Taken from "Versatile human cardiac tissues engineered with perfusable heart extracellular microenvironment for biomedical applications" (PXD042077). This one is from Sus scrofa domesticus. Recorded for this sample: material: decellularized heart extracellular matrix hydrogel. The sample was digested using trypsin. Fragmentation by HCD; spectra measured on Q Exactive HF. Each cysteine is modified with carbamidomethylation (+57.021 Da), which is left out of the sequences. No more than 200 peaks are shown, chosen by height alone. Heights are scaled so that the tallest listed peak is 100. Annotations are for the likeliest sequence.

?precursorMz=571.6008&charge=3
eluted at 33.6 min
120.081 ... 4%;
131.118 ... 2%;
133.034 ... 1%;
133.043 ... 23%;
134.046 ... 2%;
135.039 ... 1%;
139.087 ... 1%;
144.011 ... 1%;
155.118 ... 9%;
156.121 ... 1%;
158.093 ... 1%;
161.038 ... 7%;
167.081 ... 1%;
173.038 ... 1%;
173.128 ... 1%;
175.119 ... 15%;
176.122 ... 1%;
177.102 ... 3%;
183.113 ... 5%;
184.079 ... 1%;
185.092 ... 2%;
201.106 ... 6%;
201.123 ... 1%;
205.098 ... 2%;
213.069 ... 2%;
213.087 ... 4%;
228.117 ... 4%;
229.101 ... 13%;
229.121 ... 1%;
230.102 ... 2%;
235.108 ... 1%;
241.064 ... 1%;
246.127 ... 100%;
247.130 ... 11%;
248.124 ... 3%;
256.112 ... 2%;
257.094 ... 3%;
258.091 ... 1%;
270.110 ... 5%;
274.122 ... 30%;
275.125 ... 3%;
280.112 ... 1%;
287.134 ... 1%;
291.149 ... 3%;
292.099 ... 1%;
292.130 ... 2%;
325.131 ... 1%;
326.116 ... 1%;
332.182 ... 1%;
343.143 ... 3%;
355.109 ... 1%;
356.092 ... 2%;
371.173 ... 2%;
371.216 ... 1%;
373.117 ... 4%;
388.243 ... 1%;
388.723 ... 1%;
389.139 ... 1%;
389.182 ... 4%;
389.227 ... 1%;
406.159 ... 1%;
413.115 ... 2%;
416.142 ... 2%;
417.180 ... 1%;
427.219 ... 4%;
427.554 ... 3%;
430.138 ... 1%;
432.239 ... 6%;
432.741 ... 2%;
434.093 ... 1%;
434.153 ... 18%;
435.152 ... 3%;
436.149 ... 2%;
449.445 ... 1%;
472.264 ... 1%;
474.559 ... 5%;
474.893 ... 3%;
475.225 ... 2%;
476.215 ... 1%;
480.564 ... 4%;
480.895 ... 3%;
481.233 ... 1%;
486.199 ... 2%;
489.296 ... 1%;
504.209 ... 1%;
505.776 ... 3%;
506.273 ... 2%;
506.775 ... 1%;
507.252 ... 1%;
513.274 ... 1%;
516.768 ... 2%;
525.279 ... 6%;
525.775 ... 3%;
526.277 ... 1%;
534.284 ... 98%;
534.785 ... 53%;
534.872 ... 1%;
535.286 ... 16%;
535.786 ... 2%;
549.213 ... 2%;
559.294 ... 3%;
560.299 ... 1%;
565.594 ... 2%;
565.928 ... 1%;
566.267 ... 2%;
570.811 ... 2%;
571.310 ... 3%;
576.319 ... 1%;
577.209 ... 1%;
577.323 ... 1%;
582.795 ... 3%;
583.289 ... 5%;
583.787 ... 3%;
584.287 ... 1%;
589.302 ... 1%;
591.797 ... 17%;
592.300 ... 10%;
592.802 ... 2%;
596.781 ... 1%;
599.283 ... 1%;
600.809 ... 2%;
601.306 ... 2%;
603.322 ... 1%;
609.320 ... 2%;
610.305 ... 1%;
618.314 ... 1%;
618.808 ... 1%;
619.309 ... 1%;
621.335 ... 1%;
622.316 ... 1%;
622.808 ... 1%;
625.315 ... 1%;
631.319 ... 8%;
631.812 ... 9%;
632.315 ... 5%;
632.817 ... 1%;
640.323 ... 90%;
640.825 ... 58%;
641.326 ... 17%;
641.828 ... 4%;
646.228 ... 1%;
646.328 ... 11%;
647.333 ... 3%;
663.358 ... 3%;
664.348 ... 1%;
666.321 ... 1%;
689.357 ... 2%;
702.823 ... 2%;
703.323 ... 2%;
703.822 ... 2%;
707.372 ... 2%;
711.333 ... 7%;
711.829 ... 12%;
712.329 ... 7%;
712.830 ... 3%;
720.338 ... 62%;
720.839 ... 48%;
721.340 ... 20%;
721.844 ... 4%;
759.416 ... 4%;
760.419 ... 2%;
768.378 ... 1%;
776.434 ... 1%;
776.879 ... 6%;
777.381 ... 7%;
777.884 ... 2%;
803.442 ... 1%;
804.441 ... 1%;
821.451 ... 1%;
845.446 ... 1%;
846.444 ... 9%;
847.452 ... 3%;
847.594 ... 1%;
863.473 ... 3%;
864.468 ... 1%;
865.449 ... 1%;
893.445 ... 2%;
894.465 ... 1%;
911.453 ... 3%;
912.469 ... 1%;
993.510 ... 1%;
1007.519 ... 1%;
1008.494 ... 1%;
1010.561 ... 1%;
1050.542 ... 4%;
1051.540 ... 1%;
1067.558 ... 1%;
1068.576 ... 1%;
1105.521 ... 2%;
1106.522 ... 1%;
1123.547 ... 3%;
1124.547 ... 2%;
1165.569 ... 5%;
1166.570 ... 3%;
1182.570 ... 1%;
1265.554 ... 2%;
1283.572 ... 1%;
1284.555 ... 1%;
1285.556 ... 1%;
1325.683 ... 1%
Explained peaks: y1 +R at 175.12, y3 +GR at 388.24, y5 +ST at 576.32, y6 +S at 663.36, y6^2 at 332.18, y7 +L at 776.43, y7^2 at 388.72, y8 +S at 863.47, y8^2 at 432.24, y9^2 +F at 505.78, y10 +G at 1067.56, y10^2 at 534.28, y11^2 +D at 591.80, y12^2 +P at 640.32, y12^3 at 427.22, y13^2 +C at 720.34, y13^3 at 480.56, y14^2 +L at 776.88, b2 +CL at 274.12, b3 +C at 434.15, b5 +PD at 646.23, y1-NH3 at 158.09, y3-NH3 at 371.22, y4-NH3 at 472.26, y5-NH3 at 559.29, y6-NH3 at 646.33, y7-NH3 at 759.42, y8-NH3 at 846.44, y9-NH3 at 993.51, y10-NH3 at 1050.54, y10-H2O^2 at 525.28, y11-NH3 at 1165.57, y11-H2O^2 at 582.80, y11-NH3^2 at 583.29, y12-H2O^2 at 631.32, y12-NH3^2 at 631.81, y13-H2O^2 at 711.33, y13-NH3^2 at 711.83, b2-H2O at 256.11, b3-H2O at 416.14, a1 at 133.04, a2 at 246.13, a3 at 406.16, prec-H2O^3 at 565.59, int SL-CO at 173.13, int GF-CO at 177.10, int SL-H2O at 183.11, int PD-CO at 185.09, int SL at 201.12, int GF at 205.10, int PD at 213.09, int FS at 235.11, int CP at 258.09, int PDG at 270.11, int GFS at 292.13, int LCP at 371.17, int CPD at 373.12, int PDGF at 417.18, int CPDG at 430.14, int LCPD at 486.20, int PDGFS at 504.21, immonium F at 120.08, a1 M+1 at 134.05, y1 M+1 at 176.12, a2 M+1 at 247.13, b2 M+1 at 275.13, y7^2 M+1 at 389.23, y12^3 M+1 at 427.55, y8^2 M+1 at 432.74, b3 M+1 at 435.15, y13^3 M+1 at 480.90, y13^3 M+2 at 481.23, y9^2 M+1 at 506.27, y9^2 M+2 at 506.78, y10^2 M+1 at 534.79, y10^2 M+2 at 535.29, y10^2 M+3 at 535.79, y5-NH3 M+1 at 560.30, prec-H2O^3 M+1 at 565.93, prec-H2O^3 M+2 at 566.27, y5 M+1 at 577.32, y11-NH3^2 M+1 at 583.79, y11-NH3^2 M+2 at 584.29, y11^2 M+1 at 592.30, y11^2 M+2 at 592.80, y12-NH3^2 M+1 at 632.32, y12-NH3^2 M+2 at 632.82, y12^2 M+1 at 640.83, y12^2 M+2 at 641.33, y12^2 M+3 at 641.83, y6-NH3 M+1 at 647.33, y13-NH3^2 M+1 at 712.33, y13-NH3^2 M+2 at 712.83, y13^2 M+1 at 720.84, y13^2 M+2 at 721.34, y13^2 M+3 at 721.84, y7-NH3 M+1 at 760.42, y14^2 M+1 at 777.38, y14^2 M+2 at 777.88, y8-NH3 M+1 at 847.45, y10-NH3 M+1 at 1051.54, y11-NH3 M+1 at 1166.57
Matches:
1) CLCPDGFSLSSTGRR, probability 99%
Modifications: only the fixed ones | Chemical formula: C69H113N23O24S2 | Backbone bonds with an ion: 12 of 14 | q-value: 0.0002 | Order not fixed by the main ion series: S11-T12, G13-R14